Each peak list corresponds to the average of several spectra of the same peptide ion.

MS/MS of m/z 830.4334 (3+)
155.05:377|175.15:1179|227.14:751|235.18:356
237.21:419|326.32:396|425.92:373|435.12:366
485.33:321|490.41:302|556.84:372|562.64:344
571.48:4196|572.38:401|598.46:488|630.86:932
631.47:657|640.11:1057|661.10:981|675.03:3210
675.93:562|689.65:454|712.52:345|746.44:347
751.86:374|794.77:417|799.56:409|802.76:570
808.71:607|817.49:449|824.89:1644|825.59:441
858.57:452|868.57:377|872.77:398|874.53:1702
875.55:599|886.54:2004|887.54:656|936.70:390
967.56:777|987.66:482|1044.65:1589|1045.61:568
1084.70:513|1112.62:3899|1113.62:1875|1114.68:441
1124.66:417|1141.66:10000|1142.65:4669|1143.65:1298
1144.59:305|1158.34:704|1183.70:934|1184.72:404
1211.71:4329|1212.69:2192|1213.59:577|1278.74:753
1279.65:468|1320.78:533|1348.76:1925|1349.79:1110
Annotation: {"175.15": "y1", "485.33": "b5", "490.41": "y4", "556.84": "b11^2", "571.48": "y11^2", "598.46": "b6", "630.86": "y12-H2O^2", "640.11": "y12^2", "675.03": "b13^2", "689.65": "y13^2", "712.52": "b7", "746.44": "y6", "751.86": "b15^2", "808.71": "b16^2", "817.49": "y7", "824.89": "parent-H2O^3", "858.57": "a9", "868.57": "b9-H2O", "872.77": "b18^2", "874.53": "y8", "875.55": "y8 13C", "886.54": "b9", "887.54": "b9 13C", "936.70": "b19^2", "987.66": "y9", "1044.65": "y10", "1045.61": "y10 13C", "1112.62": "b11", "1113.62": "b11 13C", "1124.66": "y11-NH3", "1141.66": "y11", "1142.65": "y11 13C", "1183.70": "a12", "1211.71": "b12", "1212.69": "b12 13C", "1278.74": "y12", "1279.65": "y12 13C", "1348.76": "b13", "1349.79": "b13 13C"}
Proposed sequence: RGGLTINSSPEVHPGLGAQQSIDR - 99%
Modified residues: none; Elemental formula: C104H173N35O36; Explained intensity: 81%; Residues the ladder does not order: R1-T5, P10-E11, S21-D23

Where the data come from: In terms of species, the sample is from Zea mays. MS/MS fragmentation: HCD. Expect fragment mass errors of up to 0.5 m/z.